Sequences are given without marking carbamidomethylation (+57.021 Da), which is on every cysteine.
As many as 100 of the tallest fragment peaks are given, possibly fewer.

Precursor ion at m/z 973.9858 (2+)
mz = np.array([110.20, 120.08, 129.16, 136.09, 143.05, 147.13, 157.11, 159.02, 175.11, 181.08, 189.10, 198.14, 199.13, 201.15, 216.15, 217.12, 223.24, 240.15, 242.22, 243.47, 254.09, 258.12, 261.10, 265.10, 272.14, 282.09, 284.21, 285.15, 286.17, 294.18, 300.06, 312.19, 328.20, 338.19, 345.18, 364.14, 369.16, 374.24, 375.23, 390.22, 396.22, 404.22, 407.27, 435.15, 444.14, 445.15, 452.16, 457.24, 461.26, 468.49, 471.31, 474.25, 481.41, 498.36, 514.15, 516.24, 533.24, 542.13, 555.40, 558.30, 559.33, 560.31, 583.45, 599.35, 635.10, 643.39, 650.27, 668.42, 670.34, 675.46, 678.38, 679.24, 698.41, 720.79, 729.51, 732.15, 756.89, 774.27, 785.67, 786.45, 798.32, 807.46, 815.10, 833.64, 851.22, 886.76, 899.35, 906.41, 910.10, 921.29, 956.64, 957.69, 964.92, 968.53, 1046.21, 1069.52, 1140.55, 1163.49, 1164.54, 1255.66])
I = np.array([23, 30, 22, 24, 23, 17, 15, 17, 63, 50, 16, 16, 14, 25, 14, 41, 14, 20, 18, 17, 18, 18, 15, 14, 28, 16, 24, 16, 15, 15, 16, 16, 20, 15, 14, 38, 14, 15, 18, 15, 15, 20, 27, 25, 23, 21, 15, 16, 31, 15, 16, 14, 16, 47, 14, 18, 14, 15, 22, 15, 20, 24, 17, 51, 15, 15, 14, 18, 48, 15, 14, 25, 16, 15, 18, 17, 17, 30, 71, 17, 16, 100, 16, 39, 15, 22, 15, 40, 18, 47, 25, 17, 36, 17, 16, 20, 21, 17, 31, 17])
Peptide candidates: {"SEFAE[Methyl]NDAYVHATPLIR": "85%"}
Modified residues: methylation on E5 | Calculated mass: 1945.9534 Da | Precursor mass error: +1.9 ppm
Marked peaks:
| m/z | ion |
|---|---|
| 110.20 | imm H |
| 120.08 | imm F |
| 136.09 | imm Y |
| 157.11 | y1-H2O |
| 175.11 | y1 |
| 189.10 | a2 |
| 217.12 | b2 |
| 364.14 | b3 |
| 407.27 | a4 |
| 435.15 | b4 |
| 498.36 | y4 |
| 560.31 | b5-H2O |
| 599.35 | y5 |
| 670.34 | y6 |
| 756.89 | y13^2 |
| 807.46 | y7 |
| 906.41 | y8 |
| 964.92 | parent-H2O^2 |
| 1069.52 | y9 |
| 1140.55 | y10 or b10 |
| 1255.66 | y11 |

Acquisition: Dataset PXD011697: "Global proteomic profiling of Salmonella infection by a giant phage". Biological source: Salmonella phage SPN3US. Conditions of this sample: material: cells; medium: M9CA medium with glucose. Peptides were produced with trypsin as the protease. The instrument used was Orbitrap Fusion Lumos. Fragment m/z values are accurate only to about 0.5.